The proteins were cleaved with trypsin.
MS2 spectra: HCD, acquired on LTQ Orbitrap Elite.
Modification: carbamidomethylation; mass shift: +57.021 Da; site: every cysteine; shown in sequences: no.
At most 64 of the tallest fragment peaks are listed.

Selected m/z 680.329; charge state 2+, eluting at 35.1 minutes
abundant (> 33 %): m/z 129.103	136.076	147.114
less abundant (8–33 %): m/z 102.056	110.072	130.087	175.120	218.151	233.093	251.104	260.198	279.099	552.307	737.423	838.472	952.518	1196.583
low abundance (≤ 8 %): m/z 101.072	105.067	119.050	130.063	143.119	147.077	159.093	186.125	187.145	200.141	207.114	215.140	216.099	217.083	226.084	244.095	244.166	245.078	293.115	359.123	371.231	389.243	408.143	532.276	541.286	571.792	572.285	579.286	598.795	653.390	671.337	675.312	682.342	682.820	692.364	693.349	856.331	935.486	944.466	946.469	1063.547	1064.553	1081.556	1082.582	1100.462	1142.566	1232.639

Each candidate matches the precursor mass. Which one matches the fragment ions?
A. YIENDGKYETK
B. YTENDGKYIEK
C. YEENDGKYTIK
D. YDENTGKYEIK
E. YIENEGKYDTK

YDENTGKYEIK, listed as D. Ion matches (b and y): 3 for A, 6 for B, 6 for C, 14 for D and 3 for E.

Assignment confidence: confident
Matched peaks: 147.11 [y1], 260.20 [y2], 389.24 [y3], 552.31 [y4], 737.42 [y6], 838.47 [y7], 952.52 [y8], 1081.56 [y9], 541.29 [y9^2], 1196.58 [y10], 598.80 [y10^2], 279.10 [b2], 408.14 [b3], 1100.46 [b9], 129.10 [y1-H2O], 130.09 [y1-NH3], 371.23 [y3-H2O], 935.49 [y8-NH3], 1063.55 [y9-H2O], 532.28 [y9-H2O^2], 251.10 [a2], 186.13 [int. GK], 216.10 [int. NT], 217.08 [int. DE-CO], 226.08 [int. EN-H2O], 244.10 [int. EN], 245.08 [int. DE], 293.12 [int. YE], 359.12 [int. DEN], 102.06 [Imm-E], 136.08 [Imm-Y], 1064.55 [y9-H2O M+1]